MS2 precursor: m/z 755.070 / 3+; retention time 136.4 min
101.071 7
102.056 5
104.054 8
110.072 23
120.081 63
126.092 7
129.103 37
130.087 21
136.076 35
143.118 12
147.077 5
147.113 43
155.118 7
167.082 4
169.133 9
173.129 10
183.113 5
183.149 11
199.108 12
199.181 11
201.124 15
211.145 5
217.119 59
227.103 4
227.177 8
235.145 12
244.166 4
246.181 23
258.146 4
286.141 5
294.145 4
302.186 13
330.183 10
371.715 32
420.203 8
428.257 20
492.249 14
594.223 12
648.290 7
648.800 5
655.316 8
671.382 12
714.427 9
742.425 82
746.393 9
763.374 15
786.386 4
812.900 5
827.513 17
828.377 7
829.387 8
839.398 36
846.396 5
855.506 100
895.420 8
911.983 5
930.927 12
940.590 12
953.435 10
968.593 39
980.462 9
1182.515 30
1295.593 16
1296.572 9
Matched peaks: 147.113 (y1 +K); 246.181 (y2 +V); 492.249 (y4 +MD); 655.316 (y5 +Y); 839.398 (y7 +PS); 420.203 (y7^2+); 953.435 (y8 +N); 1182.515 (y10 +N[+0.9840]N); 1295.593 (y11 +L); 201.124 (b2 +TV); 671.382 (b7); 742.425 (b8 +A); 371.715 (b8^2+); 855.506 (b9 +I); 428.257 (b9^2+); 968.593 (b10 +I); 129.103 (y1-18); 130.087 (y1-17); 183.113 (b2-18); 173.129 (a2); 714.427 (a8); 827.513 (a9); 940.590 (a10); 199.181 (II-28 internal); 227.177 (II internal); 594.223 (PSYMD internal); 104.054 (M immonium); 136.076 (Y immonium)
Call: TVRTAAAAIILN[+0.9840]NNPSYMDVK
Certainty: tentative, 45%
Other contenders: TVRTAAAAIILNN[+0.9840]NPSYMDVK [tentative, 40%]; TVRTAAAAIILNNN[+0.9840]PSYMDVK [speculative, 10%]
Protein: Microsomal triglyceride transfer protein large subunit (MTTP, P55157)
Taxon: Homo sapiens
Observed mass: 2262.188 Da

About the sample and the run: Organism of origin: Homo sapiens. Sample conditions: method: Q Exactive, LC-MS/MS. Protein digestion was performed with trypsin. Acquired with HCD fragmentation.